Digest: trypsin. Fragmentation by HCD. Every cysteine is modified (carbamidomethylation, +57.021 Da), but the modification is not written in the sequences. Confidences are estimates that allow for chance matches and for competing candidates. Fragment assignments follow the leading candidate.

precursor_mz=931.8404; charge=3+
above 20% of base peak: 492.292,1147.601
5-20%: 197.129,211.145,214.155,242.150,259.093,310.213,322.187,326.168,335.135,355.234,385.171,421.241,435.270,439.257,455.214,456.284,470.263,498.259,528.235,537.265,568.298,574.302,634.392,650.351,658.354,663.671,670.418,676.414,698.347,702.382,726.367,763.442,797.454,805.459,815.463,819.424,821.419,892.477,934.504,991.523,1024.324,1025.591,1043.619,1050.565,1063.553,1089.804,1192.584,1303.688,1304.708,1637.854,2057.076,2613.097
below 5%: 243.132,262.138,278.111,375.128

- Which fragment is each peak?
  537.265 [y4]; 650.351 [y5 +L]; 763.442 [y6 +I]; 892.477 [y7 +E]; 1050.565 [y9 +SA]; 1147.601 [y10 +P]; 574.302 [y10++]; 1303.688 [y12 +GV]; 819.424 [y15++ +GNY]; 242.150 [b2 +QL]; 355.234 [b3 +L]; 456.284 [b4 +T]; 670.418 [b6 +LT]; 1043.619 [b9 +YPL]; 439.257 [b4-NH3]; 815.463 [b7-H2O]; 1025.591 [b9-H2O]; 214.155 [a2]; 197.129 [int. VP]; 211.145 [int. PL]; 335.135 [int. GNY]; 385.171 [int. PSAE]; 470.263 [int. ILDQ]; 498.259 [int. PSAEI]; 658.354 [int. PLIGNY]

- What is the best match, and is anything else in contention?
  QLLTLTYPLIGNYGVPSAEILDQFK (0.99)

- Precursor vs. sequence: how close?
  Against the calculated m/z of 931.8406, the error is -0.2 ppm.

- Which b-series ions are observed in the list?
  b2, b3, b4, b6 and b9.